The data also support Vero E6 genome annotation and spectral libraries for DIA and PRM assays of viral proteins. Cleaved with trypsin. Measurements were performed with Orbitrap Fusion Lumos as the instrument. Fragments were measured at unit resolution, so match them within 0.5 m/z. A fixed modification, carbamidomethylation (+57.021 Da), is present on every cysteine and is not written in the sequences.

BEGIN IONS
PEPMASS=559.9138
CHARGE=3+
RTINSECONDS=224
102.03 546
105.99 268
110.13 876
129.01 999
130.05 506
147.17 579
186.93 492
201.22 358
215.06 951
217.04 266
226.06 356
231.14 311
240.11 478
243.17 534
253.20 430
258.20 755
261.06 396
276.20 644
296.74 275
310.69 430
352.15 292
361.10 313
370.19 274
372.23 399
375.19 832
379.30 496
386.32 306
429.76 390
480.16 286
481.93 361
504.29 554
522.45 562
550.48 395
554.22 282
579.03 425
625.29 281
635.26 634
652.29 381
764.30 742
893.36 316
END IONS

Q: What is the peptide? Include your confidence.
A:
1. HDKSSTEEEMEVEK [99%]

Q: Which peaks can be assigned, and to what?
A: imm. H 110.13; y3 375.19; y6 764.30; y2 276.20; y5 635.26; y1 147.17; b9²⁺ 522.45; y4 504.29; b2 253.20; b11²⁺ 652.29; y7 893.36; prec-H2O³⁺ 554.22